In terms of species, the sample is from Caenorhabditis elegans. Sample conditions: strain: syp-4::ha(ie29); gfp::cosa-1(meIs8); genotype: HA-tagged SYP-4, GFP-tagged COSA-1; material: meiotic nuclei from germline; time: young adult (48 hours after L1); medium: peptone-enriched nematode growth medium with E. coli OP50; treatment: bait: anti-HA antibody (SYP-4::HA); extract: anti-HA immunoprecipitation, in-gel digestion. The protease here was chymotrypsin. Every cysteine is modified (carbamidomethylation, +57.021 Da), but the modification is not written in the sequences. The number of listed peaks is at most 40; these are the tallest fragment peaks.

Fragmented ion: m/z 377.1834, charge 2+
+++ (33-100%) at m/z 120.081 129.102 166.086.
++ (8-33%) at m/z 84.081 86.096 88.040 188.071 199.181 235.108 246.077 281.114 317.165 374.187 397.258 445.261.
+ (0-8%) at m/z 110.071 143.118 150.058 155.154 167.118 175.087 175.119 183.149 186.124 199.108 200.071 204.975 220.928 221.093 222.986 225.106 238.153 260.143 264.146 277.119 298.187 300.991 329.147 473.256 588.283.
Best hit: KMGGVDF - 0.99
Modified residues: none | Chemical formula: C33H52N8O10S | Share of listed intensity explained: 51% | Backbone bonds with an ion: 5 of 6 | Protein match: GB1/RHD3-type G domain-containing protein (atln-1, Q9BMU4) | Position in protein: 418-424 | Taxon: Caenorhabditis elegans | Precursor neutral mass: 752.352 Da | Cleavage: one end was not made by the enzyme
Ion assignments:
m/z 120.081: imm F
m/z 166.086: y1+
m/z 84.081: imm K-NH3
m/z 445.261: a5+
m/z 374.187: b4+
m/z 317.165: b3+
m/z 88.040: imm D
m/z 281.114: y2+
m/z 473.256: b5+
m/z 588.283: b6+
m/z 329.147: GGVD internal
m/z 260.143: b2+